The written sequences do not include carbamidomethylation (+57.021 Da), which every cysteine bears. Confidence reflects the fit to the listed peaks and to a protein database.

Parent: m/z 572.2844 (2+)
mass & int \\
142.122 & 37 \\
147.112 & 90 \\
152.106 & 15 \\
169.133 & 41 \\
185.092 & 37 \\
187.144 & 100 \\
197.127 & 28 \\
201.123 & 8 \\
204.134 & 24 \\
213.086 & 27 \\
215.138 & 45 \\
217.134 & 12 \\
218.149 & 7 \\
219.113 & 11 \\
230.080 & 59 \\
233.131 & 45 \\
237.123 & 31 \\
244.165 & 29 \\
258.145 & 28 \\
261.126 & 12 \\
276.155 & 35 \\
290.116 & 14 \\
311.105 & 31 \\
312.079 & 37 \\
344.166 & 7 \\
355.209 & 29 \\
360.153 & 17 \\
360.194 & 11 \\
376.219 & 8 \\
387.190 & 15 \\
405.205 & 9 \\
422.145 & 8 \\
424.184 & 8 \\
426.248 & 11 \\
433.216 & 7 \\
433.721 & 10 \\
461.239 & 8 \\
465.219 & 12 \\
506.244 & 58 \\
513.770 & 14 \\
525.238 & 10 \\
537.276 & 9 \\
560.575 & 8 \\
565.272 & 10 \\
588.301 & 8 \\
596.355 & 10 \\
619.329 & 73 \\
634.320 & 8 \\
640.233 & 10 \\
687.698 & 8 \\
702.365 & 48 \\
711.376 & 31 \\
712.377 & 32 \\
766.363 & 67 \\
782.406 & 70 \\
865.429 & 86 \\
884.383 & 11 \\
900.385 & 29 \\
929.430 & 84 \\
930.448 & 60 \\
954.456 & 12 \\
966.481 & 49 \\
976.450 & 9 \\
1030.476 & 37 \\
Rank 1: LTYM[Oxidation]LTEEK, moderate, 70%; LTYM[Oxidation]ITEEK, very low, 25%
Precursor neutral mass: 1142.554 Da
Peak assignments (first sequence): 147.112 = y1, 187.144 = a2, 197.127 = b2-H2O, 215.138 = b2, 258.145 = y2-H2O, 276.155 = y2, 360.194 = b3-H2O, 387.190 = y3-H2O, 433.216 = y7-CH4SO 2+, 461.239 = b4-CH4SO, 465.219 = y7 2+, 506.244 = y4, 525.238 = b4, 619.329 = y5, 702.365 = y6-CH4SO, 766.363 = y6, 865.429 = y7-CH4SO, 929.430 = y7, 966.481 = y8-CH4SO, 1030.476 = y8
Probably co-isolated: DPFADGLAHAK (2+), giving 213.086 = b2, 218.149 = y2, 355.209 = y3, 360.153 = b3, 426.248 = y4, 596.355 = y6, 711.376 = y7

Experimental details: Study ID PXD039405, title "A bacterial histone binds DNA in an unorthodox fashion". Conditions of this sample: organism: Bdellovibrio bacteriovorus; material: cells; extract: whole cell extract; method: Q Exactive, HCD, 120 min gradient. Enzyme: trypsin. Fragmentation technique: HCD.